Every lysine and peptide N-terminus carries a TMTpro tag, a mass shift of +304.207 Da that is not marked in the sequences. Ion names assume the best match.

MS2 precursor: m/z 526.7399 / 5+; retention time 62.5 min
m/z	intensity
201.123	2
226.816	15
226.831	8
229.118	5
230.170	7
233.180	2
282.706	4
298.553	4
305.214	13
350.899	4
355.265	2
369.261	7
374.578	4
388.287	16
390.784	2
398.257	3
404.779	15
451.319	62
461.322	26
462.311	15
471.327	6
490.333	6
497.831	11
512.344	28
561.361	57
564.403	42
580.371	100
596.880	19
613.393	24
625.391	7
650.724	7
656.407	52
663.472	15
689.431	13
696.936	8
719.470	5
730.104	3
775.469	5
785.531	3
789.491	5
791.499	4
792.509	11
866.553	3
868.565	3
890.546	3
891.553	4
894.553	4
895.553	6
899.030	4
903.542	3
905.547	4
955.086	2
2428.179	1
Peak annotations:
451.319	y1 +K
564.403	y2 +I
282.706	y2 2+
663.472	y3 +V
792.509	y4 +E
719.470	y8 2+
369.261	b1 2+ +K
404.779	b2 2+ +A
461.322	b3 2+ +I
561.361	b5 2+ +EA
596.880	b6 2+ +A
625.391	b7 2+ +G
580.371	b9 3+ +GK
613.393	b10 3+ +V
656.407	b11 3+ +E
689.431	b12 3+ +V
201.123	internal-VE-CO
229.118	internal-VE
490.333	internal-GK
305.214	tag ion
Match: KAIEAAGGKVEVIK (99%)
PTMs: only the fixed ones; Precursor error: -2.0 ppm; Explained intensity: 71%; Bond coverage: 11 of 13; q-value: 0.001; Source protein: Large ribosomal subunit protein uL15 (rplO, Q6MJ31); Position in protein: 132-145; Species: Bdellovibrio bacteriovorus

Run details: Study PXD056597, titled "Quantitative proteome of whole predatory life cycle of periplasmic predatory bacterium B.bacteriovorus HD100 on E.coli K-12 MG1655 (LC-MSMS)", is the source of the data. Origin (species): Bdellovibrio bacteriovorus HD100. Peptides were generated by digestion with trypsin. Instrument for these spectra: Orbitrap Fusion Lumos.